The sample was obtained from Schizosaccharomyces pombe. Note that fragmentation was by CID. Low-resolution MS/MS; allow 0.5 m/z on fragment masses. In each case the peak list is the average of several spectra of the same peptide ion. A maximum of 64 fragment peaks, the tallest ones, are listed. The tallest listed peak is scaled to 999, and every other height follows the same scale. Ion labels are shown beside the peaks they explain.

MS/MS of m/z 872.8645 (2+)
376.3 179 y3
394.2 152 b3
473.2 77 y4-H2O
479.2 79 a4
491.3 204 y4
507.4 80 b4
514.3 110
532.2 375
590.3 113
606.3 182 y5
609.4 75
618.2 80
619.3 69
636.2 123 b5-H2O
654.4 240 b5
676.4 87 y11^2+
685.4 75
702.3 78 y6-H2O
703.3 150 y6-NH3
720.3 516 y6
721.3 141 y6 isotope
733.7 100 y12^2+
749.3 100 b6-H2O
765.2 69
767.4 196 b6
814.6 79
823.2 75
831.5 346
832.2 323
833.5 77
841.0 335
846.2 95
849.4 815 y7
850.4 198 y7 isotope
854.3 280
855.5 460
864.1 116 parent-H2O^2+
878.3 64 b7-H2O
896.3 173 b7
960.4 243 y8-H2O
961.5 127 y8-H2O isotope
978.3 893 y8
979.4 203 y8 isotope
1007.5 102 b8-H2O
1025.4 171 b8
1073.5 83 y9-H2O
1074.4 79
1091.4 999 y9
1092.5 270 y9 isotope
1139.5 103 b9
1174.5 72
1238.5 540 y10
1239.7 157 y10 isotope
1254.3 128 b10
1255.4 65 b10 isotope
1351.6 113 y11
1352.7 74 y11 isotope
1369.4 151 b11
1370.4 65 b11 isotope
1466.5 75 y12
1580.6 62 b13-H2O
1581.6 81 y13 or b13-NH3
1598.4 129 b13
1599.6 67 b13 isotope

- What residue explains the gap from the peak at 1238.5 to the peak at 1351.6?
  The interval measures 113.1 and matches leucine or isoleucine (L/I), residue mass 113.1.

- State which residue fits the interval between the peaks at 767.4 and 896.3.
  The interval measures 128.9 and matches glutamate (E), residue mass 129.0.

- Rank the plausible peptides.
  YDDLM(+15.99)LEENDDTQK - 99%

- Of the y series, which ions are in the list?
  y3, y4, y5, y6, y7, y8, y9, y10, y11 and y12.

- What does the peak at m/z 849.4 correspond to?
  The peak at m/z 849.4 is assigned to y7, which represents the last 7 residues (ENDDTQK), charge 1+.

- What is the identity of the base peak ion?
  The ion observed at m/z 1091.4 is y9. It represents the last 9 residues (LEENDDTQK), charge 1+.